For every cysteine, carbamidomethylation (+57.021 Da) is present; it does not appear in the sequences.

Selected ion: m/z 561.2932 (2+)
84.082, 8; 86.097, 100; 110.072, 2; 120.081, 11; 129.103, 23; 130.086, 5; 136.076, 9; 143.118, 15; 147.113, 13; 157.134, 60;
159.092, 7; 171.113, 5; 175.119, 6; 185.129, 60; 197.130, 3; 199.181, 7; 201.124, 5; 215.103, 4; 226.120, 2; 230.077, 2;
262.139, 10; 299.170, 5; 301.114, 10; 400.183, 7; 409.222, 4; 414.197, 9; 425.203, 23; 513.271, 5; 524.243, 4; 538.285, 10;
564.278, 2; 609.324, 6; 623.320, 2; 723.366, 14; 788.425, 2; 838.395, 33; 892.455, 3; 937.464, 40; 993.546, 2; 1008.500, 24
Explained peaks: {"147.11": "y1+", "262.14": "y2+", "425.20": "y3+", "538.29": "y4+", "609.32": "y5+", "723.37": "y6+", "838.40": "y7+", "937.46": "y8+", "1008.50": "y9+", "185.13": "b2+", "513.27": "b5+", "129.10": "y1-H2O+", "130.09": "y1-NH3+", "157.13": "a2+", "143.12": "int. AV-CO", "171.11": "int. AV", "215.10": "int. VD", "230.08": "int. DN", "299.17": "int. NAL", "301.11": "int. DNA", "400.18": "int. AVDN", "414.20": "int. DNAL", "84.08": "imm(K-NH3)", "86.10": "imm(L/I)", "136.08": "imm(Y)"}
Likeliest peptide: IAVDNALYDK (prob. 99%)
Formula: C50H80N12O17
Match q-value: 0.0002
Observed mass: 1120.572 Da
Cleavage: one end was not made by the enzyme
Order not shown by the fragments: none

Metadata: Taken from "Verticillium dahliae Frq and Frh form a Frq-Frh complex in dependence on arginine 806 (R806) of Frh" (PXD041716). Taxon: Verticillium dahliae JR2. Recorded for this sample: strain: JR2; material: mycelium; medium: simulated xylem medium; time: 2 days; extract: GFP pull-down eluate. Protein digestion was performed with trypsin. Instrument: Q Exactive HF. Multiply charged fragments may be listed at their singly charged m/z, since the data were charge-deconvoluted.